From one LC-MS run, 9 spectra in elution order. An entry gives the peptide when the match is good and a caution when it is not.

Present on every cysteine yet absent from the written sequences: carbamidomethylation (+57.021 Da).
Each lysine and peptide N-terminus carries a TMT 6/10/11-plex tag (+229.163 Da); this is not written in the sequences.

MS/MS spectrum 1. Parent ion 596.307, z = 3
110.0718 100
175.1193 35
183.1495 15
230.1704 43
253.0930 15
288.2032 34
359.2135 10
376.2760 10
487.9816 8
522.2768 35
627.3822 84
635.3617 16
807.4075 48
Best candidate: EYLGDTHDPIEIR
Confidence in the match: very high
Modified residues: only the fixed ones
Calculated mass: 1785.9100 Da
Matched intensity: 93%
Fragment matches: imm. H (110.0718) | y5 (627.3822) | b5 (807.4075) | whole tag (230.1704) | b2 (522.2768) | y1 (175.1193) | y2 (288.2032) | b3 (635.3617) | internal HD (253.0930) | b1 (359.2135)

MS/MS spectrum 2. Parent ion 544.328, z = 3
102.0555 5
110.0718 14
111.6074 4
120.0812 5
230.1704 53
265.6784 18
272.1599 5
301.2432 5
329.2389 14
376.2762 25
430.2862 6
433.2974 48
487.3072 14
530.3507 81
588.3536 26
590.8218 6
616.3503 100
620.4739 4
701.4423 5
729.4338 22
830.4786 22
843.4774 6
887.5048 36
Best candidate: VTGEITGLTPGK
Confidence in the match: very high
Modified residues: only the fixed ones
Calculated mass: 1629.9707 Da
Matched intensity: 93%
Fragment matches: b4 (616.3503) | y3 (530.3507) | whole tag (230.1704) | y2 (433.2974) | b7 (887.5048) | a4 (588.3536) | y1 (376.2762) | b6 (830.4786) | b5 (729.4338) | y3++ (265.6784) | b3 (487.3072) | b1 (329.2389) | b2 (430.2862) | internal ITG (272.1599) | a5 (701.4423) | a1 (301.2432) | imm. E (102.0555)

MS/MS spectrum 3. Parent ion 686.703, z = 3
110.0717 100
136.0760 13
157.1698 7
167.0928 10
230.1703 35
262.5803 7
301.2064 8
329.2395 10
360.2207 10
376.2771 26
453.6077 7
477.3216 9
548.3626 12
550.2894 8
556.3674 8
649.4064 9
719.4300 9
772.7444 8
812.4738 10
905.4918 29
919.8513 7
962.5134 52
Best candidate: VLNYADGHFYTATK
Confidence in the match: very high
Modified residues: only the fixed ones
Calculated mass: 2057.0988 Da
Matched intensity: 84%
Fragment matches: imm. H (110.0717) | b7 (962.5134) | whole tag (230.1703) | b6 (905.4918) | y1 (376.2771) | imm. Y (136.0760) | y3 (548.3626) | b1 (329.2395) | y5 (812.4738) | y2 (477.3216) | y4 (649.4064) | b4 (719.4300) | b3 (556.3674) | b8++ (550.2894)

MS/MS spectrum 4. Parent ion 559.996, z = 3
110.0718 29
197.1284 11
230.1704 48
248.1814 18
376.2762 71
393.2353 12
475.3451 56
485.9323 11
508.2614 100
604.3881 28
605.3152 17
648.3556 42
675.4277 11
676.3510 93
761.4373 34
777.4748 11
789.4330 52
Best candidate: YDPALITAEVK
Confidence in the match: very high
Modified residues: only the fixed ones
Calculated mass: 1676.9755 Da
Matched intensity: 88%
Fragment matches: b2 (508.2614) | b4 (676.3510) | y1 (376.2762) | y2 (475.3451) | b5 (789.4330) | whole tag (230.1704) | a4 (648.3556) | a5 (761.4373) | y3 (604.3881) | b3 (605.3152) | b1 (393.2353) | y4 (675.4277)

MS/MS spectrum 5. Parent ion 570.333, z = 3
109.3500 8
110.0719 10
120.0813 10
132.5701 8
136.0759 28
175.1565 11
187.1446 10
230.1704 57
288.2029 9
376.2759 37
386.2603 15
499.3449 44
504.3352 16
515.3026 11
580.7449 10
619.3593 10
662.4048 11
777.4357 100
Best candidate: VGLYDVTLDQK
Confidence in the match: very high
Modified residues: only the fixed ones
Calculated mass: 1707.9813 Da
Matched intensity: 79%
Fragment matches: b5 (777.4357) | whole tag (230.1704) | b3 (499.3449) | y1 (376.2759) | imm. Y (136.0759) | y2 (504.3352) | b2 (386.2603) | b4 (662.4048) | y3 (619.3593)

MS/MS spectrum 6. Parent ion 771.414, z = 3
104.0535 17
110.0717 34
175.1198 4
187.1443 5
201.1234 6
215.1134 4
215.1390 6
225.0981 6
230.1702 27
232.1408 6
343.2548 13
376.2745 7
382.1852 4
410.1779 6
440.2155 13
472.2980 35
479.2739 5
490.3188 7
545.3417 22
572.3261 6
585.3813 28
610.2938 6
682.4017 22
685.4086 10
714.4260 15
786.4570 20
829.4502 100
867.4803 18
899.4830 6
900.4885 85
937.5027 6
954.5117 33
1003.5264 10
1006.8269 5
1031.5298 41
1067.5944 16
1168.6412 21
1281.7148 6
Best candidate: IEIEDAMLTLSGQHSIIGR
Confidence in the match: very high
Modified residues: only the fixed ones
Calculated mass: 2311.2409 Da
Matched intensity: 84%
Fragment matches: b5 (829.4502) | b6 (900.4885) | b7 (1031.5298) | b2 (472.2980) | imm. H (110.0717) | y9 (954.5117) | b3 (585.3813) | whole tag (230.1702) | y6 (682.4017) | y5 (545.3417) | y11 (1168.6412) | y8 (867.4803) | imm. M (104.0535) | y10 (1067.5944) | b4 (714.4260) | b1 (343.2548) | internal LT (215.1390) | internal HS (225.0981) | internal LS (201.1234) | internal SGQH (410.1779) | y2 (232.1408) | internal LT-CO (187.1443) | y1 (175.1198) | y2-NH3 (215.1134)

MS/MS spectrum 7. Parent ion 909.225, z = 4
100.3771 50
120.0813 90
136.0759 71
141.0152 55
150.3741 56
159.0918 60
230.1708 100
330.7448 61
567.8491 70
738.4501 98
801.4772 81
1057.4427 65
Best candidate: TKPVSYLLDMNYLSNYWGNDGKPDR
Confidence in the match: low
Fragment matches: whole tag (230.1708) | b9++ (738.4501) | y5 (801.4772) | imm. Y (136.0759) | b6++ (567.8491) | imm. W (159.0918)

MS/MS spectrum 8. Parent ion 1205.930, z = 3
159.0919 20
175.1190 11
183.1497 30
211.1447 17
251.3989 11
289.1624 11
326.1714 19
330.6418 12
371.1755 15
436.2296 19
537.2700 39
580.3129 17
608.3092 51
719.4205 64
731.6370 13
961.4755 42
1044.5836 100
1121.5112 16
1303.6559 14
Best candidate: FCAPAGQCPIIDPLWESDEGVPIDAIVFGGR
Confidence in the match: high
Modified residues: only the fixed ones
Calculated mass: 3614.7741 Da
Matched intensity: 90%
Fragment matches: y10 (1044.5836) | y7 (719.4205) | b3 (608.3092) | b7 (961.4755) | b2 (537.2700) | internal PI-CO (183.1497) | imm. W (159.0919) | y4 (436.2296) | internal IDP (326.1714) | a3 (580.3129) | internal PI (211.1447) | b8 (1121.5112) | internal CPI (371.1755) | y3 (289.1624) | y1 (175.1190)

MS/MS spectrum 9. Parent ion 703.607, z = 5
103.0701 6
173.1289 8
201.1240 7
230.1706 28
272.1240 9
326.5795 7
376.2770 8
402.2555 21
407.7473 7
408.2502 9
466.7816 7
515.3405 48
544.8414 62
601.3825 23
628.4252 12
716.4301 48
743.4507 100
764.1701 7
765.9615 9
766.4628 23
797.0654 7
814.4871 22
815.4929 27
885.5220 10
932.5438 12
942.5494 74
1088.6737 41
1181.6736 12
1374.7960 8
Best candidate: TALLDAAGVASLLSTAEAVVTEIPKEEK
Confidence in the match: high
Modified residues: only the fixed ones
Calculated mass: 3513.0162 Da
Matched intensity: 86%
Fragment matches: b5 (743.4507) | b8 (942.5494) | y5++ (544.8414) | y8++ (716.4301) | b3 (515.3405) | y5 (1088.6737) | whole tag (230.1706) | y10++ (815.4929) | y6++ (601.3825) | b6 (814.4871) | b2 (402.2555) | b4 (628.4252) | b11-H2O (1181.6736) | b7 (885.5220) | y9++ (765.9615) | internal AEA (272.1240) | internal SL-CO (173.1289) | y1 (376.2770) | internal SL (201.1240)

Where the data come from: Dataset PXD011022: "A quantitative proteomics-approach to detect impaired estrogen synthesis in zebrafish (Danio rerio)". The sample was prepared from Danio rerio. Sample conditions: material: liver; time: 21 days exposure. The proteins underwent trypsin digestion. Acquired on Q Exactive.